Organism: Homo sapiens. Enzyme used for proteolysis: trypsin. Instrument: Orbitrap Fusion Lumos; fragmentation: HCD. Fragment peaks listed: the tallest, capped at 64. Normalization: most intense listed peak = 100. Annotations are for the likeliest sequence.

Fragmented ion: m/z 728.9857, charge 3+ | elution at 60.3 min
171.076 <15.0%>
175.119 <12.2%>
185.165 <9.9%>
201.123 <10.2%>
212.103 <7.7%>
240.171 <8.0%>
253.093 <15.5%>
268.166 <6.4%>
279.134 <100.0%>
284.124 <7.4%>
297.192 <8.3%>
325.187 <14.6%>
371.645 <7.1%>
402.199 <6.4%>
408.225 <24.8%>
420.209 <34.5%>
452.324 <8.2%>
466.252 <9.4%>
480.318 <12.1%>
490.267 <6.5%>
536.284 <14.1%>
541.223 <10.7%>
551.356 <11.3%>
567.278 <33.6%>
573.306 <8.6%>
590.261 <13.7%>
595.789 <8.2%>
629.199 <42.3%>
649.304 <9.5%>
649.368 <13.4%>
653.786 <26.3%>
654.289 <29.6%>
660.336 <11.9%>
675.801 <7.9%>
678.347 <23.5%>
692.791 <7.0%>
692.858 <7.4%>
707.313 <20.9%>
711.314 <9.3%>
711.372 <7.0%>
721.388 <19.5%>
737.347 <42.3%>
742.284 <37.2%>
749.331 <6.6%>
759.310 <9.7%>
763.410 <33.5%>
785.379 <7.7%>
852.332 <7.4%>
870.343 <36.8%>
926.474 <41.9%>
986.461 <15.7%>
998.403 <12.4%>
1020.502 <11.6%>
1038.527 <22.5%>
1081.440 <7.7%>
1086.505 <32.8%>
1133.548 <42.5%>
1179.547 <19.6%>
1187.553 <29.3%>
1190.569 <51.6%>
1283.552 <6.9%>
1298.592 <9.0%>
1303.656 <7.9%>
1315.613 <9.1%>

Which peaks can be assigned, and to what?
y4 = 408.225, y5 = 536.284, y6 = 649.368, y6^2 = 325.187, y7 = 763.410, y8 = 926.474, y9 = 1086.505, y10 = 1187.553, y11 = 1315.613, b2 = 253.093, b5 = 629.199, b6 = 742.284, b6^2 = 371.645, b7 = 870.343, b8 = 998.403, y11-17 = 1298.592, y11-18^2 = 649.304, b7-18 = 852.332, b9-18 = 1081.440, b9-18^2 = 541.223

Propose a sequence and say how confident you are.
N(+0.98)HTC(+57.02)N(+0.98)LQQTC(+57.02)YNLQGGFK, 98%

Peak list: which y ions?
y4, y5, y6, y7, y8, y9, y10 and y11.

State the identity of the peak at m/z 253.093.
m/z 253.093 is identified as b2, representing the first 2 residues (NH), charge 1+.

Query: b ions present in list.
b2, b5, b6, b7 and b8.

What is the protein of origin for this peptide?
Fibulin-5 (FBLN5, Q9UBX5), residues 296 to 313.